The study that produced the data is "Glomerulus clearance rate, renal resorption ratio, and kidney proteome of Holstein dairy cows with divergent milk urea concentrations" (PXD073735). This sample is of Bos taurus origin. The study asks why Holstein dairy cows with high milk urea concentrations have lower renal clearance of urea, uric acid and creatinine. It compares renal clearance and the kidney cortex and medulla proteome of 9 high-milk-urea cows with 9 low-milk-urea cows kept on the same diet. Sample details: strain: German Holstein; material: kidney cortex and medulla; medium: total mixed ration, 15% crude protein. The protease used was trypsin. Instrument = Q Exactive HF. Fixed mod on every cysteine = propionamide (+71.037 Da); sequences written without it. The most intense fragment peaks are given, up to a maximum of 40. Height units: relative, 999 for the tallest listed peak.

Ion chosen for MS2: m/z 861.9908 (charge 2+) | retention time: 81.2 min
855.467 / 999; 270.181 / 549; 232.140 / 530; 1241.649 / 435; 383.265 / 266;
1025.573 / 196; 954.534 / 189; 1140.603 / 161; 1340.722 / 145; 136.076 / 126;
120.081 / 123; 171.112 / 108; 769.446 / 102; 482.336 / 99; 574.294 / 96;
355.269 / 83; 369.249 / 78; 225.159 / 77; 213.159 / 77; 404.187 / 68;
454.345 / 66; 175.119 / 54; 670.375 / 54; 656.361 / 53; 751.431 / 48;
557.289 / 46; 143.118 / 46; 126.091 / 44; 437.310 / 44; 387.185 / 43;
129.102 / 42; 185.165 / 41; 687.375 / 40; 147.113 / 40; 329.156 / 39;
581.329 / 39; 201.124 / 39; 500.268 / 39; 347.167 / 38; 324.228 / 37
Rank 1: GLVLVTDAVPALGLGN[+0.9840]GR (prob. 99%)
Modifications: deamidation on N16
Calculated monoisotopic mass: 1721.9676 Da
Error: -0.3 ppm
Bond coverage: 14 of 17
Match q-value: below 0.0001
Order not shown by the fragments: G1-L2, P10-A11, G13-L14
Fragment annotation: 175.12 -> y1; 232.14 -> y2; 347.17 -> y3; 404.19 -> y4; 574.29 -> y6; 687.38 -> y7; 855.47 -> y9; 954.53 -> y10; 1025.57 -> y11; 1140.60 -> y12; 1241.65 -> y13; 1340.72 -> y14; 171.11 -> b2; 270.18 -> b3; 383.27 -> b4; 482.34 -> b5; 769.45 -> b8; 329.16 -> y3-18; 751.43 -> b8-18; 143.12 -> a2; 355.27 -> a4; 185.17 -> LV-28 internal; 201.12 -> VT internal; 213.16 -> LV internal; 387.19 -> VTDA internal